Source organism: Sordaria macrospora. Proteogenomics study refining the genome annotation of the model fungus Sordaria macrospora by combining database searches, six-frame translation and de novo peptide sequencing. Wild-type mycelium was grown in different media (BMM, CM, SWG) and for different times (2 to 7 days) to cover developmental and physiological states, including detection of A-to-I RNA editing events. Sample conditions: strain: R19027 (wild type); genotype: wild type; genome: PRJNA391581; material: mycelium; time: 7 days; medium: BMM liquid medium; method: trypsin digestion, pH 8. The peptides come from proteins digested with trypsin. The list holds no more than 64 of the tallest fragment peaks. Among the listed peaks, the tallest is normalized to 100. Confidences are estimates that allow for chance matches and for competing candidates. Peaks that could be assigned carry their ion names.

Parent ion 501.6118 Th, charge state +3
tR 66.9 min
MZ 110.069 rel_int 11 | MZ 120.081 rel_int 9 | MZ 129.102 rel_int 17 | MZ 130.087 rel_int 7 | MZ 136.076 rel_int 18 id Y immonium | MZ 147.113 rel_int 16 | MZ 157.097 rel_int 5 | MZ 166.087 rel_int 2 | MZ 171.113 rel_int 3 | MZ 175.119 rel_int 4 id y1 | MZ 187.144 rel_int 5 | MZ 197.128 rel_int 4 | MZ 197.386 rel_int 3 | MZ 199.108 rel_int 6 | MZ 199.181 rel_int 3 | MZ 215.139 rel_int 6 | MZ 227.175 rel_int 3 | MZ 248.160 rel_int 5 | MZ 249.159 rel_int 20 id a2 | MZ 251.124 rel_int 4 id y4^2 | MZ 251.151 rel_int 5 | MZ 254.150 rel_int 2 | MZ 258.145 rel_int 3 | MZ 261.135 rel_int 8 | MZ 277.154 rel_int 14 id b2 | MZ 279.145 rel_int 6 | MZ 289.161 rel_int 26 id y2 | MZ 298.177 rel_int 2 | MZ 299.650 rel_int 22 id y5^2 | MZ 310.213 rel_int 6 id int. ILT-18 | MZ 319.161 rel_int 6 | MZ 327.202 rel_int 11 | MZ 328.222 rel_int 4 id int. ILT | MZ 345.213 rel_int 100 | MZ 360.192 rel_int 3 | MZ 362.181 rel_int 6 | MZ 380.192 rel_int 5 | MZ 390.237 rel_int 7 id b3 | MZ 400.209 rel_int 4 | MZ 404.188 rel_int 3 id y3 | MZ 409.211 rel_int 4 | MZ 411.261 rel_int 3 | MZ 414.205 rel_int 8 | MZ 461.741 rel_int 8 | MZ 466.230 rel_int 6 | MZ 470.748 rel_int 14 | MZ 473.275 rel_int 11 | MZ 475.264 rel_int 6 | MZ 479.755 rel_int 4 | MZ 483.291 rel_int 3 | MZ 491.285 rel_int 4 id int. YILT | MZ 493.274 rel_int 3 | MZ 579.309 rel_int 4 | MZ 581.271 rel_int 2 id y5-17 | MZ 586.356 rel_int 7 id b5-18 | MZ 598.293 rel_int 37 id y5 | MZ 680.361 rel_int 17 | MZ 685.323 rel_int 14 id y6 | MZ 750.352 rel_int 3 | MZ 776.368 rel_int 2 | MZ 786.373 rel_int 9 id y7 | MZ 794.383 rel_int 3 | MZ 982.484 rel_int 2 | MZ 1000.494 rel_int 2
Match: IYILTLTSPPDNR
Reliability: 99%
Modified residues: none; Molecular formula: C68H111N17O21; Monoisotopic mass: 1501.8140 Da; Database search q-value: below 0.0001; Neutral mass: 1501.814 Da; Residues whose order the peaks leave open: I1-Y2, L4-L6